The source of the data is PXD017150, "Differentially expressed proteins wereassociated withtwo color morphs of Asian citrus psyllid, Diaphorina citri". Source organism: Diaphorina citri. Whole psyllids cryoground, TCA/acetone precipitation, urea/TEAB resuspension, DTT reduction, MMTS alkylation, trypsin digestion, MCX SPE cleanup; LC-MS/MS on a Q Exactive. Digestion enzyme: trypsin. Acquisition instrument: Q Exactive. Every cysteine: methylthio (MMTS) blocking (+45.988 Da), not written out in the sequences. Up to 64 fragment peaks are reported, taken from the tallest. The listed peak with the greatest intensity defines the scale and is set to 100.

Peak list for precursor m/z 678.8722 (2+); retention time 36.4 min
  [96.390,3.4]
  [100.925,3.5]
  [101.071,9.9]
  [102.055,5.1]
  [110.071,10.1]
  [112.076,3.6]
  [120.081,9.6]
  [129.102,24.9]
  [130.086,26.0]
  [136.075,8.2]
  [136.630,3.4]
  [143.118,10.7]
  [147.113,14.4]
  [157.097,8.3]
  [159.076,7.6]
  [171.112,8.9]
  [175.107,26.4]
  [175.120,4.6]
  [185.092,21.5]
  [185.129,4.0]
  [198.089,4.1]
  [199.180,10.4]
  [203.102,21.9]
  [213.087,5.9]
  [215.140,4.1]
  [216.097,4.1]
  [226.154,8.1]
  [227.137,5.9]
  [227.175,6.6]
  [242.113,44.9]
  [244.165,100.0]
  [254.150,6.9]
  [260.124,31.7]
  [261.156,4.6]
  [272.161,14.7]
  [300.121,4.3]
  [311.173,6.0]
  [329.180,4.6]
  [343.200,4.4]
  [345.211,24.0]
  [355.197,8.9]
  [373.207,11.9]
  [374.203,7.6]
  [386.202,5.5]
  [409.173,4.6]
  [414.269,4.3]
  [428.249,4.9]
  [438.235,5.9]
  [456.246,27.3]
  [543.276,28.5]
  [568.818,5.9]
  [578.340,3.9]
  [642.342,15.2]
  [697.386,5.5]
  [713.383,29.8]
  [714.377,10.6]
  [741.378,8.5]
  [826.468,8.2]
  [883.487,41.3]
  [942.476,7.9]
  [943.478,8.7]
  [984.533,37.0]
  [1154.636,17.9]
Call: TTGLTGLAVSPDPK
Conf.: 0.99
PTMs: none; Elemental formula: C59H101N15O21; Precursor mass error: +0.1 ppm; Matched intensity: 80%; Cleavages seen: 11 of 13; Neutral mass: 1355.730 Da; Order not shown by the fragments: P11-D12
Interpreted peaks:
129.10	y(1)-H2O
130.09	y(1)-NH3
143.12	GL-CO internal
147.11	y(1)
159.08	TG internal
171.11	GL internal
175.11	a(2)
185.09	b(2)-H2O
185.13	LA internal
203.10	b(2)
213.09	PD internal
215.14	LT internal
226.15	y(2)-H2O
227.14	y(2)-NH3
242.11	b(3)-H2O
244.17	y(2)
254.15	TGL-H2O internal
260.12	b(3)
272.16	TGL internal
300.12	SPD internal
329.18	GLTG internal
343.20	TGLA internal
345.21	a(4)
355.20	b(4)-H2O
373.21	b(4)
438.24	y(4)-H2O
456.25	y(4)
543.28	y(5)
568.82	y(12)-H2O++
642.34	y(6)
697.39	b(8)-H2O
713.38	y(7)
826.47	y(8)
883.49	y(9)
984.53	y(10)
1154.64	y(12)